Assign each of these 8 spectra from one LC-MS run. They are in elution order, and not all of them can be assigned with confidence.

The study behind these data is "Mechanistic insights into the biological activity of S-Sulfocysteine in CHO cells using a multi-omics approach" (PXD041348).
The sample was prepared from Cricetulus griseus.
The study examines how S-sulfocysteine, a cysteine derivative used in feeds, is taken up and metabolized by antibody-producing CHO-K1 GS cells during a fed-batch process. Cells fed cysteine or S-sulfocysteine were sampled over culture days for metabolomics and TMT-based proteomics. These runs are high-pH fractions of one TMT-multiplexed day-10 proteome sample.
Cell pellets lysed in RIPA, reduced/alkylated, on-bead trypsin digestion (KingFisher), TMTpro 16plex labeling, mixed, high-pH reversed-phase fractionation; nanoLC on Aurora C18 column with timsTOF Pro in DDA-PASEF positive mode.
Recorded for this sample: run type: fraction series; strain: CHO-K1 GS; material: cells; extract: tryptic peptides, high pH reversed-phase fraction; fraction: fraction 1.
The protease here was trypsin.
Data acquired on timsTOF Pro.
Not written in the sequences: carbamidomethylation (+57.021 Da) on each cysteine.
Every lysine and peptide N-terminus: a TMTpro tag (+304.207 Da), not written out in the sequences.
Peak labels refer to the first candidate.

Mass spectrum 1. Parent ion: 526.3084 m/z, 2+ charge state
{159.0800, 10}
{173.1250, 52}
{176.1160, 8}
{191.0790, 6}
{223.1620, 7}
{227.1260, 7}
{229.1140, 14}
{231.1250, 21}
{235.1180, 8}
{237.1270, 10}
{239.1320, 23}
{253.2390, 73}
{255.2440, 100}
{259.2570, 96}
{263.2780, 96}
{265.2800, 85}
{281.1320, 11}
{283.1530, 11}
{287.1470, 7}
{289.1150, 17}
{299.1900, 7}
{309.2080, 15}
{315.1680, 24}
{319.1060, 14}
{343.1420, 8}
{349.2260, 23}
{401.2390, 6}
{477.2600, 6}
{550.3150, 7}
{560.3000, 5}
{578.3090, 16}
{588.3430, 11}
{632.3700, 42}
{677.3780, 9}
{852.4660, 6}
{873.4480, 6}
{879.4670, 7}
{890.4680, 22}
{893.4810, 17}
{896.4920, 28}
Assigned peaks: y(6) (632.3700) | b(2) (477.2600) | b(3) (578.3090) | b(4) (677.3780) | b(3)-H2O (560.3000) | a(3) (550.3150)
Top hit: DGTVTVR
Reliability: fairly high, 90%
Molecular formula: C38[13C]7H79N11[15N]2O15; Calculated mass: 1050.5994 Da; Precursor mass error: +2.7 ppm; Backbone bonds with an ion: 4 of 6; Order not shown by the fragments: T5-R7

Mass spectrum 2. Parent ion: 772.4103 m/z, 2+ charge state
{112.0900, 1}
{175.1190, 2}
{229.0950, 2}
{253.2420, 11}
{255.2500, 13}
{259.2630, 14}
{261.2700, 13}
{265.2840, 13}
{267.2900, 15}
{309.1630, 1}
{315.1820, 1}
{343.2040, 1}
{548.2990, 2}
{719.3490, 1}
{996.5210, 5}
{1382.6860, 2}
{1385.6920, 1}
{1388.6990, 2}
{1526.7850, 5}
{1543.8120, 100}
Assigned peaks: y(1) (175.1190) | y(10) (996.5210) | b(2) (548.2990) | precursor (1543.8120)
Top hit: NEPQNVTGAPGR
Reliability: low, 60%
Competing matches: none of these - low, 40%

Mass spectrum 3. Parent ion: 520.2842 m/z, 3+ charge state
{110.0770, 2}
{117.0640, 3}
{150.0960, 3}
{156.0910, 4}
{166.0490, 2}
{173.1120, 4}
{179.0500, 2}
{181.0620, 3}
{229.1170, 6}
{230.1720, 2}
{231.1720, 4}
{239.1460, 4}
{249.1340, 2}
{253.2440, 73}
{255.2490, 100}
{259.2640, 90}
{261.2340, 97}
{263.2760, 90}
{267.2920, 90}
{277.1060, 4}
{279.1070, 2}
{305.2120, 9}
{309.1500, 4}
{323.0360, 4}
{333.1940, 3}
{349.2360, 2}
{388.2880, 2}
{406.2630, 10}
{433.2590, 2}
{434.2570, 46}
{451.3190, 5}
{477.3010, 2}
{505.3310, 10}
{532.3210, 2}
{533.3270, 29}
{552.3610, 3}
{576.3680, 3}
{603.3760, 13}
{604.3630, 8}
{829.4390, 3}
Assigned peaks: y(1) (451.3190) | y(2) (552.3610) | b(1) (434.2570) | b(2) (533.3270) | b(3) (604.3630) | b(5)-H2O (829.4390) | a(1) (406.2630) | a(2) (505.3310) | a(3) (576.3680) | intact tag (305.2120)
Top hit: EVAQDCTK
Reliability: fairly high, 95%
Molecular formula: C53[13C]14H113N13[15N]4O22S; Calculated mass: 1557.8318 Da; Precursor mass error: -0.7 ppm; Backbone bonds with an ion: 5 of 7; Order not shown by the fragments: Q4-C6

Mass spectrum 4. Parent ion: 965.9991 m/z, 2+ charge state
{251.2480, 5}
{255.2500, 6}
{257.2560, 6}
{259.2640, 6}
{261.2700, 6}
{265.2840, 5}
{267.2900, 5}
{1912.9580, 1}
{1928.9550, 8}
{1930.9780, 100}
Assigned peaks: precursor (1930.9780)
Top hit: EQGLESPGAQPSSSPR
Reliability: low, 60%
Competing matches: none of these - low, 40%

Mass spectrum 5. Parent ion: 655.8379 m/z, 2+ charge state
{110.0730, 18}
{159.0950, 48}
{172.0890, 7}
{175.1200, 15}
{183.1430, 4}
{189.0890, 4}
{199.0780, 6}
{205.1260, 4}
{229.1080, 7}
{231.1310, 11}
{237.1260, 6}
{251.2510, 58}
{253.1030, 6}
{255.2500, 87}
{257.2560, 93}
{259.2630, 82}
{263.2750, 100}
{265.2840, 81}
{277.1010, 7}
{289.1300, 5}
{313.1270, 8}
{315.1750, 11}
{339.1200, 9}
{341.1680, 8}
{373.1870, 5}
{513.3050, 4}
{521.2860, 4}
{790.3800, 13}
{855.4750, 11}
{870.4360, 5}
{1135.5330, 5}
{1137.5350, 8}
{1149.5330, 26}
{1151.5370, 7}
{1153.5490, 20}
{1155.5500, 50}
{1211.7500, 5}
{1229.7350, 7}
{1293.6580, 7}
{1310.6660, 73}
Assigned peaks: y(1) (175.1200) | y(6) (790.3800) | b(2) (521.2860) | y(4)-NH3²⁺ (237.1260) | precursor (1310.6660)
Top hit: SEWNSVER
Reliability: fairly high, 90%
Molecular formula: C50[13C]7H88N14[15N]2O19; Calculated mass: 1309.6587 Da; Precursor mass error: +1.9 ppm; Backbone bonds with an ion: 2 of 7; Order not shown by the fragments: S1-E2, W3-E7

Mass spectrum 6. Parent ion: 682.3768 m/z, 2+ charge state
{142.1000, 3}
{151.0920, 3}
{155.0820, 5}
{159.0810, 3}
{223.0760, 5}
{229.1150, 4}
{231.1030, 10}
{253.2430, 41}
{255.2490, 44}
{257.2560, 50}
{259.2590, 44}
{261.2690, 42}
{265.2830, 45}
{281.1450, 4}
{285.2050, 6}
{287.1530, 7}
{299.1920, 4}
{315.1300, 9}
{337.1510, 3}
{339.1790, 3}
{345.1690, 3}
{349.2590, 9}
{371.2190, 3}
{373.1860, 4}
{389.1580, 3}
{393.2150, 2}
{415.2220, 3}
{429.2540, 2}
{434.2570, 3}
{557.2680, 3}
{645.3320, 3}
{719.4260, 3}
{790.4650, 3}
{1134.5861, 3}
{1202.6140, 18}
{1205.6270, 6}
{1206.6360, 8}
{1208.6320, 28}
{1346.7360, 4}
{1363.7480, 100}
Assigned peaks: y(6) (645.3320) | b(4) (719.4260) | b(5) (790.4650) | y(5)-NH3 (557.2680) | precursor (1363.7480)
Top hit: AITEANVADR
Reliability: low, 60%
Competing matches: none of these - low, 40%

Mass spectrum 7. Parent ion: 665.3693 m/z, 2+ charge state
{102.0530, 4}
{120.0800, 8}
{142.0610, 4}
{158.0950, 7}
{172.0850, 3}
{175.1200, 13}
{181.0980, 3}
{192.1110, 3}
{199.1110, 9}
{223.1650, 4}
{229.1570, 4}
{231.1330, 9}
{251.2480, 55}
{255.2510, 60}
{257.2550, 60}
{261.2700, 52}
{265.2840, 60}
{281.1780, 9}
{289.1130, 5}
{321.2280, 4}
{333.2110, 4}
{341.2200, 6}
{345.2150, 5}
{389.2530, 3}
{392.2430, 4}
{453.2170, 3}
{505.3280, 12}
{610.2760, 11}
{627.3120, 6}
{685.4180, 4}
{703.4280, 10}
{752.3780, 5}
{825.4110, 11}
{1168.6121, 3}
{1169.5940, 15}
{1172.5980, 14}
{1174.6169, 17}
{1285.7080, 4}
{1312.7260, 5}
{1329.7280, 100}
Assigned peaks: y(1) (175.1200) | y(5) (627.3120) | y(7) (825.4110) | b(1) (392.2430) | b(2) (505.3280) | b(4) (703.4280) | y(1)-NH3 (158.0950) | y(5)-NH3 (610.2760) | b(4)-H2O (685.4180) | precursor (1329.7280)
Top hit: SLPTPPEER
Reliability: fairly high, 90%
Molecular formula: C52[13C]7H97N13[15N]2O19; Calculated mass: 1328.7261 Da; Precursor mass error: -1.5 ppm; Backbone bonds with an ion: 4 of 8; Order not shown by the fragments: P3-T4, P5-E8

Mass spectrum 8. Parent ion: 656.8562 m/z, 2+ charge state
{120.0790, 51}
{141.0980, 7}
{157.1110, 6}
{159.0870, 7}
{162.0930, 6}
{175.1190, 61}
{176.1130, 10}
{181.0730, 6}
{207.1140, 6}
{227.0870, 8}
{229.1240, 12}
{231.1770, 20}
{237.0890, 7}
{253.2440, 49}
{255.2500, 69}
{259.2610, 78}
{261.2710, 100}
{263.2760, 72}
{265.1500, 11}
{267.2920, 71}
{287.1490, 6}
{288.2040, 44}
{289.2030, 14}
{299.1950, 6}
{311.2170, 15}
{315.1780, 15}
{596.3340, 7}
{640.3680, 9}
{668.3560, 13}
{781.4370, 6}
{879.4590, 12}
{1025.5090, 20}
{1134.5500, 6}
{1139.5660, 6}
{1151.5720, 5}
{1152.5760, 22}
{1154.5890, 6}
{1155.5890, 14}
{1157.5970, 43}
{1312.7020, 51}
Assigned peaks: y(1) (175.1190) | y(2) (288.2040) | y(7) (879.4590) | b(3) (668.3560) | b(4) (781.4370) | b(6) (1025.5090) | a(3) (640.3680) | precursor (1312.7020) | imm. F (120.0790)
Top hit: ESFLEDIR
Reliability: high, 99%
Molecular formula: C52[13C]7H94N12[15N]2O19; Calculated mass: 1311.6995 Da; Precursor mass error: -1.3 ppm; Backbone bonds with an ion: 5 of 7; Order not shown by the fragments: S2-F3, E5-D6